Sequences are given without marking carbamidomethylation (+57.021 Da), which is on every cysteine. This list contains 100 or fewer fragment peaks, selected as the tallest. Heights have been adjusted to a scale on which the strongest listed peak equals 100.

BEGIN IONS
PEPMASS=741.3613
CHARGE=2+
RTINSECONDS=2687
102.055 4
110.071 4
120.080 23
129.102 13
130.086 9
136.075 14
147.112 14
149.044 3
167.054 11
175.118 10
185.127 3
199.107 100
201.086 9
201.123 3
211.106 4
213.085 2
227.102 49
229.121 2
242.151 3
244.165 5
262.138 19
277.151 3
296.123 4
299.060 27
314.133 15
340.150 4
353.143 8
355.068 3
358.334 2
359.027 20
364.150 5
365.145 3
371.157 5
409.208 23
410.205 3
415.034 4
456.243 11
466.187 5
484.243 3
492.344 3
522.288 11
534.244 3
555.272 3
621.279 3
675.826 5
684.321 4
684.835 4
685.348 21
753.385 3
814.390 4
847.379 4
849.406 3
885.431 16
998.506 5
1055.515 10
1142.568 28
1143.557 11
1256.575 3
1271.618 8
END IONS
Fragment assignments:
y1 +K: 147.112
y2 +D: 262.138
y3 +F: 409.208
y4 +L: 522.288
y5 +Y: 685.348
y6 +E: 814.390
y7 +A: 885.431
y8 +L: 998.506
y10 +SG: 1142.568
y11 +E: 1271.618
y12(2+) +P: 684.835
b2 +[Acetyl]-AP: 211.106
b3 +E: 340.150
y1-H2O: 129.102
y1-NH3: 130.086
y12-H2O(2+): 675.826
b5-H2O: 466.187
b10-H2O: 1055.515
internal PES-H2O: 296.123
internal PES: 314.133
internal AEY: 364.150
internal PESG: 371.157
internal PESGLA: 555.272
immonium E: 102.055
immonium F: 120.080
immonium Y: 136.075
Peptide call: [Acetyl]-APESGLAEYLFDK, probability 99%
PTMs: acetylation on the N-terminus
Calculated monoisotopic mass: 1480.7086 Da
Precursor mass error: -0.4 ppm
Protein's organism: Homo sapiens
Residues the ladder does not order: S4-G5

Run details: The sample derives from Homo sapiens. The sample: run type: fraction series; material: post-mortem brain tissue; clinical group: dementia; fraction: ERLIC fraction 10. The technique used to fragment the peptides was HCD.